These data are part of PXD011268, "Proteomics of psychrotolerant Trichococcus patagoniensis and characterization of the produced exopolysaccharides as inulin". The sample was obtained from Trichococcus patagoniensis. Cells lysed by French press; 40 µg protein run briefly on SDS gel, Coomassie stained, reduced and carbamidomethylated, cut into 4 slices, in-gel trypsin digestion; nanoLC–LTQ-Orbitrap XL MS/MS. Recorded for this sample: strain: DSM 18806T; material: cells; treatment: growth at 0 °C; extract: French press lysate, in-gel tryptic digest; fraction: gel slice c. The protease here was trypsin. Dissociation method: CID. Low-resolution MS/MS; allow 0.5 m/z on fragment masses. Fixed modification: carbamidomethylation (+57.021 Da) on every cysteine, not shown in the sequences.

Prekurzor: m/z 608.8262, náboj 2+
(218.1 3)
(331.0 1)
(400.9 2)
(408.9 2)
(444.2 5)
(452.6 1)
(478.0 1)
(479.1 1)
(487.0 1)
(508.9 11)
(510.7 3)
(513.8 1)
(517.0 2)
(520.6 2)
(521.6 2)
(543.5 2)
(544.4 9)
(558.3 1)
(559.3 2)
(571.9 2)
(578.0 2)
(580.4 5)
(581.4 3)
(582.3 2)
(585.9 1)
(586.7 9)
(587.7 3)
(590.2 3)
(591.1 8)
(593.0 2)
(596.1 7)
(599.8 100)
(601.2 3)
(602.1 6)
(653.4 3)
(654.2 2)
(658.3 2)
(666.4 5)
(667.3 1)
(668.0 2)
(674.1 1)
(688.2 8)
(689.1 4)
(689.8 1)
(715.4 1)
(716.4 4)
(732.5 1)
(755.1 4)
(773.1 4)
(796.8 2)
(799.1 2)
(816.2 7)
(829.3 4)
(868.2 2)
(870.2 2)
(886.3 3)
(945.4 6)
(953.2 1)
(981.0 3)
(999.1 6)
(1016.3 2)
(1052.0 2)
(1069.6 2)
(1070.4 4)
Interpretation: EAAEKEDLIAK, confident, 99%
Mods: none
Formula: C52H89N13O20
Theoretical neutral mass: 1215.6347 Da
Precursor error: +2.6 ppm
Bonds covered: 10 of 10
Species: Trichococcus patagoniensis
Residues whose order the peaks leave open: none
Fragment ions:
218.1  y2
444.2  y4
508.9  y9++
544.4  y10++
559.3  y5
599.8  parent-H2O++
688.2  y6
689.1  y6 isotope
755.1  b7-H2O
773.1  b7
816.2  y7
886.3  b8
945.4  y8
1016.3  y9
1070.4  b10